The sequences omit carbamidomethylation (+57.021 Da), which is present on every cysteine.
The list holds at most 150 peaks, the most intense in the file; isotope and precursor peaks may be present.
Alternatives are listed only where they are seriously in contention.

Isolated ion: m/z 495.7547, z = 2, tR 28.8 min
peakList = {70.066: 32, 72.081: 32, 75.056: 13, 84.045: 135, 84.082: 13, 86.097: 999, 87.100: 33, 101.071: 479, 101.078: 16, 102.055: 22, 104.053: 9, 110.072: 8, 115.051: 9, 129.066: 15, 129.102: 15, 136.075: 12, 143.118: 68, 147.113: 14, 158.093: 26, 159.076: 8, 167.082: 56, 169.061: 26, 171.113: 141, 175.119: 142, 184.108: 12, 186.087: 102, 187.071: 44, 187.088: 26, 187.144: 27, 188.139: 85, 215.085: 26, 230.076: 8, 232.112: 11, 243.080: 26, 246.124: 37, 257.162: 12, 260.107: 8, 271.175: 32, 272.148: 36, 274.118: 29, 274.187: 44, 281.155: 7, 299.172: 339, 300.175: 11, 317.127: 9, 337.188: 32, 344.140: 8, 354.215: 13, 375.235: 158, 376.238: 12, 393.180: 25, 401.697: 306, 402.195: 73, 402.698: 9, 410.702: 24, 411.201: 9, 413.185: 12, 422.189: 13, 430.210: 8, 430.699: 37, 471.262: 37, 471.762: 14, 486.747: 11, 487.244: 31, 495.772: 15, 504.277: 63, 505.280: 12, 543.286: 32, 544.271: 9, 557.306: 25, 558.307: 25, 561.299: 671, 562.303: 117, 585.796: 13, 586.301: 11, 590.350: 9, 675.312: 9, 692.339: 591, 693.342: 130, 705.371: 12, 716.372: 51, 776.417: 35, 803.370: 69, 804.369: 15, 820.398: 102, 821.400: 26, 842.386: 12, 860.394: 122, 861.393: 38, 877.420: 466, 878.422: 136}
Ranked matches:
  LGQMGETVR, 99%
PTMs: none
Monoisotopic mass: 989.4964 Da
Explained intensity: 88%
Backbone bonds with an ion: 8 of 8
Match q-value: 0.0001
Protein: Large ribosomal subunit protein bL9 (rplI, A0ABX6EFB0)
Location: 12-20
Measured neutral mass: 989.495 Da
Order not fixed by the main ion series: none
What each peak is: 72.081 is imm(V) | 84.045 is imm(E-H2O) | 86.097 is imm(L/I) | 87.100 is imm(L/I) isotope | 101.071 is imm(Q) | 102.055 is imm(E) | 104.053 is imm(M) | 143.118 is a_2 | 158.093 is y_1-NH3 | 159.076 is int(GE-CO) | 169.061 is int(GE-H2O) | 171.113 is b_2 | 175.119 is y_1 | 186.087 is int(GQ) | 187.071 is int(GE) | 232.112 is int(QM-CO) | 257.162 is y_2-NH3 | 260.107 is int(QM) | 271.175 is a_3 | 272.148 is y_5-H2O 2+ | 274.187 is y_2 | 281.155 is y_5 2+ | 299.172 is b_3 | 300.175 is b_3 isotope | 317.127 is int(GQM) | 375.235 is y_3 | 376.238 is y_3 isotope | 401.697 is y_7-H2O 2+ | 402.195 is y_7-H2O 2+ isotope | 402.698 is y_7-H2O 2+ 2nd isotope | 410.702 is y_7 2+ | 411.201 is y_7 2+ isotope | 413.185 is b_4-NH3 | 430.210 is b_4 | 430.699 is y_8-NH3 2+ | 486.747 is prec-H2O 2+ | 487.244 is prec-NH3 2+ | 504.277 is y_4 | 505.280 is y_4 isotope | 543.286 is y_5-H2O | 544.271 is y_5-NH3 | 561.299 is y_5 | 562.303 is y_5 isotope | 675.312 is y_6-NH3 | 692.339 is y_6 | 693.342 is y_6 isotope | 803.370 is y_7-NH3 | 804.369 is y_7-NH3 isotope | 820.398 is y_7 | 821.400 is y_7 isotope | 860.394 is y_8-NH3 | 861.393 is y_8-NH3 isotope | 877.420 is y_8 | 878.422 is y_8 isotope

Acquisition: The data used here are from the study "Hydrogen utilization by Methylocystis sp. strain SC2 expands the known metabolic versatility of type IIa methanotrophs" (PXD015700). The sample analysed here came from Methylocystis hydrogenophila. For digestion, trypsin was used. Measurements were performed with Q Exactive as the instrument.